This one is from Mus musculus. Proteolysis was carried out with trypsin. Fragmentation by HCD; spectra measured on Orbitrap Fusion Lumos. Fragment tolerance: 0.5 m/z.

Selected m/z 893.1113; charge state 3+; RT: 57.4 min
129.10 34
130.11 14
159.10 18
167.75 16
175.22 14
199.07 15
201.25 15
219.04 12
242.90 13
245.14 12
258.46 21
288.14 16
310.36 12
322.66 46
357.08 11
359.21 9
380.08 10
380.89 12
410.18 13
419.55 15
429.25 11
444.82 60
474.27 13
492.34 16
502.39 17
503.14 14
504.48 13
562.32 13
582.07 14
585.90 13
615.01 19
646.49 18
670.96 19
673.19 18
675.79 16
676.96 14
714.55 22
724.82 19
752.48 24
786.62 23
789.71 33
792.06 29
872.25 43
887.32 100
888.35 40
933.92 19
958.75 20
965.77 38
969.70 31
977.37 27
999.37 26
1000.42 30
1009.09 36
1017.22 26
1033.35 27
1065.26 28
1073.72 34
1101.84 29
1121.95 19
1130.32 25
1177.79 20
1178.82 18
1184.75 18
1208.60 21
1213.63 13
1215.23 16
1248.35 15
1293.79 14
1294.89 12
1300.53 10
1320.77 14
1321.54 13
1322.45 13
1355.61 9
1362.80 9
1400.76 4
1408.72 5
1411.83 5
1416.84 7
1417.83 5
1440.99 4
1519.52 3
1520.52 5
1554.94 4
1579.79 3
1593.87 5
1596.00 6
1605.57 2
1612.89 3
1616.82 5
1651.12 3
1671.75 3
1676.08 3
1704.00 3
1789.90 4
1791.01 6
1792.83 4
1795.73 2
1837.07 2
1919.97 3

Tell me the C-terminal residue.
R, arginine.

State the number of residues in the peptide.
Peptide length = 23 residues.

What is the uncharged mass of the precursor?
Using (m/z − 1.00728) × 3, the mass is 2676.312 Da.

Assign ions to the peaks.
[(175.22, "y1"), (258.46, "y4++"), (288.14, "y2 or b3-H2O"), (322.66, "y5++"), (444.82, "y7++"), (502.39, "y8++"), (673.19, "y17+++"), (887.32, "prec-H2O+++"), (1009.09, "y17++"), (1073.72, "y18++"), (1130.32, "y19++"), (1177.79, "y20-H2O++"), (1320.77, "b12"), (1400.76, "b13-NH3"), (1789.90, "b16"), (1919.97, "y16")]

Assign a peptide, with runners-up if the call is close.
1. FSALLEPSRFTAPQEDEDEARLR (confidence 0.98)

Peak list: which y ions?
y1, y4, y5, y7, y8, y16, y17, y18 and y19.

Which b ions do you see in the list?
b12 and b16.

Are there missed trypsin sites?
Yes, 2: after R9 and R21.